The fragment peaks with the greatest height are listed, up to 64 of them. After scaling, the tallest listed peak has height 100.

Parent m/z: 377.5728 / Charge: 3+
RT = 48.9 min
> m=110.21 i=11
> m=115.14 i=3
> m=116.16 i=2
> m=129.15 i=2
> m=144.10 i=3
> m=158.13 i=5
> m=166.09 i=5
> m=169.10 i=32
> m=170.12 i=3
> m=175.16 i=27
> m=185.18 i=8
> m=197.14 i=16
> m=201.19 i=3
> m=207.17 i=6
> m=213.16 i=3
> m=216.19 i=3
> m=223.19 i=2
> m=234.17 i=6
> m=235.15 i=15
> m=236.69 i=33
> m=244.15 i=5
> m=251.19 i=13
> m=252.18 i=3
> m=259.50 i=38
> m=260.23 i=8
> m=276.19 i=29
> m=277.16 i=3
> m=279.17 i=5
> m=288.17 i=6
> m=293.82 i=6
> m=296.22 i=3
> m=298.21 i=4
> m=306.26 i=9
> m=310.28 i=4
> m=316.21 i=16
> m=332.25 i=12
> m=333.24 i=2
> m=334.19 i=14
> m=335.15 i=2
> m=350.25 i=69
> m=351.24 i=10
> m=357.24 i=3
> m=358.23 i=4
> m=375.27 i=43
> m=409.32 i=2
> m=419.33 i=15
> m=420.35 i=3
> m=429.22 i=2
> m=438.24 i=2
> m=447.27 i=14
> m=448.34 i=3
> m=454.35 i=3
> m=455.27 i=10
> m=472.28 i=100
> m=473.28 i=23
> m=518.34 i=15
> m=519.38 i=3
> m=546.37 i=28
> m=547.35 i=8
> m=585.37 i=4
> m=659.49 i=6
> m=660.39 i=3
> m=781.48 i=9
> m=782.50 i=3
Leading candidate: VIHPVLPVTR, very strong, 99%
Modified residues: none; Molecular formula: C53H91N15O12; Monoisotopic mass: 1129.6972 Da; Precursor error: -0.5 ppm; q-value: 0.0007; Stretches of unproven order: V1-I2
Fragment annotation: {"110.21": "imm(H)", "158.13": "y1-NH3", "175.16": "y1", "185.18": "a2", "213.16": "b2", "236.69": "y4++", "276.19": "y2", "332.25": "b3-H2O", "350.25": "b3", "351.24": "b3 iso1", "357.24": "y3-H2O", "358.23": "y3-NH3", "375.27": "y3", "419.33": "a4 or b8-H2O++", "447.27": "b4", "448.34": "b4 iso1", "454.35": "y4-H2O", "455.27": "y4-NH3", "472.28": "y4", "473.28": "y4 iso1", "546.37": "b5", "547.35": "b5 iso1", "585.37": "y5", "659.49": "b6", "660.39": "b6 iso1", "781.48": "y7", "782.50": "y7 iso1"}

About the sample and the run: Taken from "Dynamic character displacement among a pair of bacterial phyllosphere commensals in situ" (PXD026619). The study covers Rhizobium sp. Leaf68 and Sphingomonas sp. Leaf257. Digested with trypsin. For these measurements the instrument was Orbitrap Fusion and fragmentation was done by HCD. Fragment m/z values are accurate only to about 0.5.